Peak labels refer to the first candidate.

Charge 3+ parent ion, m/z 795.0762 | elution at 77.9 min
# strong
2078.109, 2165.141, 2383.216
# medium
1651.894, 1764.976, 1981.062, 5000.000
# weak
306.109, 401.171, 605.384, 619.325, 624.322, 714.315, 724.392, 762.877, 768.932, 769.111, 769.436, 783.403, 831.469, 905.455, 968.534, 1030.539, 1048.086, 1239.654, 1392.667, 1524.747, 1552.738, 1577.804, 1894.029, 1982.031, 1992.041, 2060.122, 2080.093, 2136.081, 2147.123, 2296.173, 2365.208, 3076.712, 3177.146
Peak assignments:
605.384  y5
831.469  y7
968.534  y8
1239.654  y10
768.932  y13^2
1651.894  y14
1764.976  y15
1894.029  y16
1981.062  y17
2078.109  y18
2165.141  y19
2296.173  y20
306.109  b3
1552.738  b14
2060.122  y18-H2O
1030.539  y18-H2O^2
2147.123  y19-H2O
714.315  b7-H2O
1524.747  a14
2383.216  parent
769.436  y13^2+i
Peptide candidates:
1. SMSPSEIDALLRDHPEIVFAR - secure
Modifications: none | Formula: C104H167N29O33S | Intensity explained: 86% | Backbone bonds with an ion: 12 of 20 | Observed mass: 2382.207 Da | Residues the ladder does not order: A9-L11, R12-D13, P15-E16, I17-R21

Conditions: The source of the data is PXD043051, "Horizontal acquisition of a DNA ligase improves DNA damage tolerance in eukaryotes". The sample is from Adineta vaga. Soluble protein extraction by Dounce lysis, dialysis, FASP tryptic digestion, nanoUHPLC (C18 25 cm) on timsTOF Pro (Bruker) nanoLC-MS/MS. Conditions of this sample: material: whole animal soluble protein extract. The protease here was trypsin. Acquisition instrument: timsTOF Pro.